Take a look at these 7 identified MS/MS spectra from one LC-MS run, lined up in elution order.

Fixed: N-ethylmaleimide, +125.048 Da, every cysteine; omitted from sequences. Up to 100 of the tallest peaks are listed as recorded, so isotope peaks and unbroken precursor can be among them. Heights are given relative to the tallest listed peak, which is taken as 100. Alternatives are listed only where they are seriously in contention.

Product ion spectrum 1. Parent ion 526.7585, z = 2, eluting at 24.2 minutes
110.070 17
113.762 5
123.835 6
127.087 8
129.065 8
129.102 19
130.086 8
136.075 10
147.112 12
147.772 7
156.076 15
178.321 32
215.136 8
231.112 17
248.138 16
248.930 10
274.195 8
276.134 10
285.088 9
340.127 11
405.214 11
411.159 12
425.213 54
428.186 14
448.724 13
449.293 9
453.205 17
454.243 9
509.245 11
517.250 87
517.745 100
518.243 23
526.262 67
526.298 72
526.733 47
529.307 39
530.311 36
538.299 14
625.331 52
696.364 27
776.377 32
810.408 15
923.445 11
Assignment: AGNNASLPTAH (prob. 99%)
Explained peaks:
110.070 → imm(H)
129.065 → b2
156.076 → y1
340.127 → b4-NH3
411.159 → b5-NH3
425.213 → y4
428.186 → b5
517.745 → parent-H2O^2
518.243 → parent-H2O^2 isotope
538.299 → y5
625.331 → y6
696.364 → y7
810.408 → y8

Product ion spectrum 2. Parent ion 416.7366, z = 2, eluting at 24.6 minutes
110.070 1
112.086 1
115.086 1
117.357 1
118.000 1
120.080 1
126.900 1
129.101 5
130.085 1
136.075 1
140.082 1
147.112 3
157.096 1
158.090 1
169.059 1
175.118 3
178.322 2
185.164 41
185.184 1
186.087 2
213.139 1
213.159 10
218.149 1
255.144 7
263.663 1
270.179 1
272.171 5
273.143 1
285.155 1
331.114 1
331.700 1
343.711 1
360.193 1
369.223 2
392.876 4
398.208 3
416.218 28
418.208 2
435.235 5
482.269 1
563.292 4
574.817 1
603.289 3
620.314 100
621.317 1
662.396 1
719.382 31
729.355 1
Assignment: IVGQYPR (prob. 99%)
Explained peaks:
112.086 → imm(R-NH3)
129.101 → internal VG-CO
136.075 → imm(Y)
157.096 → internal VG
158.090 → y1-NH3
175.118 → y1
185.164 → a2
186.087 → internal GQ
213.159 → b2
255.144 → y2-NH3
270.179 → b3
272.171 → y2
285.155 → internal VGQ
360.193 → y6^2
435.235 → y3
563.292 → y4
603.289 → y5-NH3
620.314 → y5
621.317 → y5 isotope
719.382 → y6

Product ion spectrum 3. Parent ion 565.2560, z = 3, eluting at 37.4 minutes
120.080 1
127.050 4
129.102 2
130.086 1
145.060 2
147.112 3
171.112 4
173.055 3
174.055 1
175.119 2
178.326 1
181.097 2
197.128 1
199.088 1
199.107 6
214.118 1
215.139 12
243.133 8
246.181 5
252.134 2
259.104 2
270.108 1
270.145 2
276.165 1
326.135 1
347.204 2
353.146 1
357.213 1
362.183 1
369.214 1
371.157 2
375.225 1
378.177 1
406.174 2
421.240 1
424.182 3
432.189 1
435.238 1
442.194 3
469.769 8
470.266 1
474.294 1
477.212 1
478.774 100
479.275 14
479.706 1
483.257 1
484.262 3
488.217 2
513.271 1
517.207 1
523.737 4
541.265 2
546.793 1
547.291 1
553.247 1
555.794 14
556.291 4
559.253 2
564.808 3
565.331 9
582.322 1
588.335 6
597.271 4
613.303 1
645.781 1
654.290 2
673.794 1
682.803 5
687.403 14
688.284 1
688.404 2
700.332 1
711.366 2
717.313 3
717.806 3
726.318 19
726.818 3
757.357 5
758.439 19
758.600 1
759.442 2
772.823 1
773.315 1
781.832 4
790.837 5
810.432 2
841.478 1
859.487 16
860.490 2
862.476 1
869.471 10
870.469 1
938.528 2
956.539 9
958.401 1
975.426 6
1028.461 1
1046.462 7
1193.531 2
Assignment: LESGNFAW[+31.9898]GSEHATR (prob. 90%)
Explained peaks:
120.080 → imm(F)
175.119 → y1
215.139 → a2
243.133 → b2
259.104 → internal SGN
276.165 → y2
347.204 → y3
406.174 → internal SGNF
479.706 → y8-NH3^2
484.262 → y4
488.217 → y8^2
523.737 → y9^2
559.253 → parent-H2O^3
597.271 → y10^2
613.303 → y5
645.781 → y11-NH3^2
654.290 → y11^2
673.794 → y12-H2O^2
682.803 → y12^2
700.332 → y6
717.313 → y13-H2O^2
717.806 → y13-NH3^2
726.318 → y13^2
726.818 → y13^2 isotope
757.357 → y7
781.832 → y14-H2O^2
790.837 → y14^2
958.401 → y8-NH3
975.426 → y8
1028.461 → y9-H2O
1046.462 → y9
1193.531 → y10

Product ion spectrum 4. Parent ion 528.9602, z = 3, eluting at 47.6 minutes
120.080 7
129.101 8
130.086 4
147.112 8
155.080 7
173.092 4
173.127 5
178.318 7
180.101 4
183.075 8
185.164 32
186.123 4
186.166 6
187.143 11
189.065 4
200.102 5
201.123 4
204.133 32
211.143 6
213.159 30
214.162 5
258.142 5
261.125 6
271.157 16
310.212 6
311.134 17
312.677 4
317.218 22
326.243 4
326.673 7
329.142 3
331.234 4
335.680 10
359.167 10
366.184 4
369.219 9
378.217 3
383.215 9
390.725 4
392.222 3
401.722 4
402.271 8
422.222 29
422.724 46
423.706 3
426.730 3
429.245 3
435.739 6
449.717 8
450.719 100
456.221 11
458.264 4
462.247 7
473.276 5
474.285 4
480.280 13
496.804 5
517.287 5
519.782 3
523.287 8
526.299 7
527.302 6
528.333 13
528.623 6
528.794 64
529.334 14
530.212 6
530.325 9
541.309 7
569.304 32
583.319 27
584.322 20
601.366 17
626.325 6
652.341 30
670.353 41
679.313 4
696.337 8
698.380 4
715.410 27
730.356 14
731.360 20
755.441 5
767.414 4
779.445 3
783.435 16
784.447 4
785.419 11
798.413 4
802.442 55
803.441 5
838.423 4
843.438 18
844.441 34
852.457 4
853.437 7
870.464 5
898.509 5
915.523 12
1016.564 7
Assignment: SRDPITISNAQAALK (prob. 99%)
Explained peaks:
129.101 → y1-H2O
130.086 → y1-NH3
147.112 → y1
326.673 → b6-H2O^2
331.234 → y3
335.680 → b6^2
359.167 → b3
383.215 → b7-H2O^2
392.222 → b7^2
401.722 → y8^2
402.271 → y4
426.730 → b8-H2O^2
435.739 → b8^2
456.221 → b4
458.264 → y9^2
523.287 → parent-NH3^3
541.309 → a5
569.304 → b5
601.366 → y6
652.341 → b6-H2O
670.353 → b6
698.380 → y7-NH3
715.410 → y7
755.441 → a7
783.435 → b7
785.419 → y8-NH3
802.442 → y8
803.441 → y8 isotope
852.457 → b8-H2O
853.437 → b8-NH3
870.464 → b8
898.509 → y9-NH3
915.523 → y9
1016.564 → y10

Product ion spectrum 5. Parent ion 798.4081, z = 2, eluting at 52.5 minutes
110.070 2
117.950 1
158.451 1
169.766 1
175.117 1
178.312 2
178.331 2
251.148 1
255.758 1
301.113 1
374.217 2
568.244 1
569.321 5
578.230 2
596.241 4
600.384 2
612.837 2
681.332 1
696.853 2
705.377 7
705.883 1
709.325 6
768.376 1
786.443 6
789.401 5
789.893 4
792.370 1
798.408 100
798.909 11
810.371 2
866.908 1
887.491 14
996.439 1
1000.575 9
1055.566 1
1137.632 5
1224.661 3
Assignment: ADNASHLTGELIAGAR (prob. 99%)
Explained peaks:
110.070 → imm(H)
175.117 → y1
251.148 → internal HL
301.113 → b3
374.217 → y4
568.244 → a6
569.321 → y11^2
578.230 → b6-H2O
596.241 → b6
600.384 → y6
612.837 → y12^2
681.332 → a7
705.377 → y14^2
705.883 → y14^2 isotope
709.325 → b7
786.443 → y8
789.401 → parent-H2O^2
789.893 → parent-NH3^2
792.370 → b8-H2O
798.408 → parent^2
798.909 → parent^2 isotope
810.371 → b8
887.491 → y9
996.439 → b10
1000.575 → y10
1137.632 → y11
1224.661 → y12

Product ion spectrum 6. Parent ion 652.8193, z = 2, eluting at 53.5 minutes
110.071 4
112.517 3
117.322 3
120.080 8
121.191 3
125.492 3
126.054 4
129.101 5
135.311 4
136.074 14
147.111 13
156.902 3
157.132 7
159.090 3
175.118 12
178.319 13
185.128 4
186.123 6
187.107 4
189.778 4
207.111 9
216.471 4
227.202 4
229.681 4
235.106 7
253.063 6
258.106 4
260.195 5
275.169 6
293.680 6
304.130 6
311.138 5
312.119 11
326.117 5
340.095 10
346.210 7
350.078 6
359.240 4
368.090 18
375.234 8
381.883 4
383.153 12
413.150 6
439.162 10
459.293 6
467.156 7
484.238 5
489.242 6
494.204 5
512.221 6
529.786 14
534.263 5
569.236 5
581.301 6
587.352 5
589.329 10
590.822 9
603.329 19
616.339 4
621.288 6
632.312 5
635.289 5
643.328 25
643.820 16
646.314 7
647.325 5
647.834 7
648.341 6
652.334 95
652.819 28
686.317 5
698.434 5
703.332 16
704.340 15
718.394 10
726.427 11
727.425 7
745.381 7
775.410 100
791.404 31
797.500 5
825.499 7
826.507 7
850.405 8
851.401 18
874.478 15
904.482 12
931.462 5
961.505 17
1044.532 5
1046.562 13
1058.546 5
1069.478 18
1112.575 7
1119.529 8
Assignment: CPSVGM[+15.9949]QLAGAK with an M+2 precursor (prob. 85%)
Explained peaks:
129.101 → y1-H2O
147.111 → y1
275.169 → y3
326.117 → b2
346.210 → y4
413.150 → b3
459.293 → y5
494.204 → b4-H2O
512.221 → b4
569.236 → b5
587.352 → y6
791.404 → y8

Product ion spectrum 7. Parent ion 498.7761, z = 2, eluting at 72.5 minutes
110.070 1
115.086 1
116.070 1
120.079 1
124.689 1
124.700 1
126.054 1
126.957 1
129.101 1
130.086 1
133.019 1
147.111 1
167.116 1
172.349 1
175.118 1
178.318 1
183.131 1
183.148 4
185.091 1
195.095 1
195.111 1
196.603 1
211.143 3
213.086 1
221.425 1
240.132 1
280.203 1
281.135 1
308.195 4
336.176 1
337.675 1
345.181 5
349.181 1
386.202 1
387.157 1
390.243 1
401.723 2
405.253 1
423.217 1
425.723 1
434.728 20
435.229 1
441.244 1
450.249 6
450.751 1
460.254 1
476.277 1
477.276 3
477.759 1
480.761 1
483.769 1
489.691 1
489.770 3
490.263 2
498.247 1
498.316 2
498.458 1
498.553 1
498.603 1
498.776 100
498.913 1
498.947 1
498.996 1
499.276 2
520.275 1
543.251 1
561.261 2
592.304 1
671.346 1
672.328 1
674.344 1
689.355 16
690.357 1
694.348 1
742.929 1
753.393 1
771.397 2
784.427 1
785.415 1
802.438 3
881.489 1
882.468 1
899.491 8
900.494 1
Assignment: PPLPDSSRK (prob. 99%)
Explained peaks:
129.101 → y1-H2O
130.086 → y1-NH3
147.111 → y1
167.116 → a2
183.148 → internal PL-CO
185.091 → internal PD-CO
195.111 → b2
211.143 → internal PL
213.086 → internal PD
280.203 → a3
308.195 → b3
336.176 → y6-H2O^2
345.181 → y6^2
390.243 → y3
401.723 → y7^2
425.723 → b8^2
441.244 → y8-H2O^2
450.249 → y8^2
450.751 → y8^2 isotope
460.254 → y4-NH3
477.276 → y4
489.770 → parent-H2O^2
490.263 → parent-NH3^2
498.776 → parent^2
520.275 → b5
543.251 → internal PDSSR
592.304 → y5
671.346 → y6-H2O
672.328 → y6-NH3
689.355 → y6
690.357 → y6 isotope
784.427 → y7-H2O
785.415 → y7-NH3
802.438 → y7
882.468 → y8-NH3
899.491 → y8
900.494 → y8 isotope

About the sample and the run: The study covers Yarrowia lipolytica and Rhodotorula toruloides. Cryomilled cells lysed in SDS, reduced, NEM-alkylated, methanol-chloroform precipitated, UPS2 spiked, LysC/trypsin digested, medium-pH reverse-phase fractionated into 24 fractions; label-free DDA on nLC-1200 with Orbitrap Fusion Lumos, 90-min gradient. Digestion was done with trypsin. Peptides were fragmented with HCD.